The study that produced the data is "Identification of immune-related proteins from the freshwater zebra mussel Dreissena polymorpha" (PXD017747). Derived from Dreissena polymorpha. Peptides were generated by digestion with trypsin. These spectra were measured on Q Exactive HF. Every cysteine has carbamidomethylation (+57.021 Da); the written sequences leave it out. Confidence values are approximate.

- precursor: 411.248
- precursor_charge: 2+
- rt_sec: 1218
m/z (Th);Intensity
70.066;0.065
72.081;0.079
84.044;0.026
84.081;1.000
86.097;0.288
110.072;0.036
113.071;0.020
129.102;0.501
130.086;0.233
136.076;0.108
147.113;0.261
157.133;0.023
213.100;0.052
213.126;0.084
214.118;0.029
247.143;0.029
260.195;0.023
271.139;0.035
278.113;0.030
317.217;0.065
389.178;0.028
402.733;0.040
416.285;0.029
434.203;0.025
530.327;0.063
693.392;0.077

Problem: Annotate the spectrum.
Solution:
147.113: y1 +K
260.195: y2 +I
317.217: y3 +G
416.285: y4 +V
530.327: y5 +N
693.392: y6 +Y
129.102: y1-H2O
130.086: y1-NH3
389.178: b3-NH3
402.733: parent-NH3^2
271.139: internal NVG
434.203: internal YNVG
72.081: imm. V
84.081: imm. K-NH3
86.097: imm. L/I
136.076: imm. Y

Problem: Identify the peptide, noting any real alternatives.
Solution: KYNVGIK, probability 99%

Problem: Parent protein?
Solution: Isocitrate dehydrogenase [NADP] (DPMN_020982, A0A9D4NM55), residues 104 to 110; it is shared, with other genes numbering 1.